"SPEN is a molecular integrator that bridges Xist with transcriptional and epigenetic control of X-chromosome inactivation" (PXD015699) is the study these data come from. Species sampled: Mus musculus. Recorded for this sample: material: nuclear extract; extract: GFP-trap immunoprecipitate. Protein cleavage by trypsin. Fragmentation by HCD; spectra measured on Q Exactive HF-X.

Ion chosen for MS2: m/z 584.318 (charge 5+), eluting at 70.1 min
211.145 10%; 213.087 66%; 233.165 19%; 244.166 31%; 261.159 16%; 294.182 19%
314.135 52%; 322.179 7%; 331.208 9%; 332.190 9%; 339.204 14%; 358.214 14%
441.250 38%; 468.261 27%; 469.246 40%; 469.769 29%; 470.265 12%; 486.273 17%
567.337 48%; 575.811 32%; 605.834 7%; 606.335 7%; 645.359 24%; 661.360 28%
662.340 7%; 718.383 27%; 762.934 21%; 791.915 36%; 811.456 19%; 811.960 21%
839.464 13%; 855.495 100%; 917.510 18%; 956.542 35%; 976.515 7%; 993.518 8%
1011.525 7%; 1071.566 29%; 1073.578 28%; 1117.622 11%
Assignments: 244.166 (y(2) +PK); 839.464 (y(8)); 976.515 (y(9) +H); 1073.578 (y(10) +P); 762.934 (y(15)(2+)); 811.456 (y(16)(2+) +P); 339.204 (b(3) +QPL); 486.273 (b(4) +F); 1011.525 (b(10)); 322.179 (b(3)-NH3); 468.261 (b(4)-H2O); 469.246 (b(4)-NH3); 567.337 (b(5)-H2O); 993.518 (b(10)-H2O); 358.214 (int. PLF); 811.960 (y(16)(2+) M+1)
Interpretation: QPLFVPANSGPSTPPGLALPHAEVQPAPK - 90%
Modified residues: none
Explained intensity: 33%
Bonds covered: 9 of 28
Residues the ladder does not order: Q1-L3, V5-G10, P11-T13, P15-L19, A22-A27, P28-K29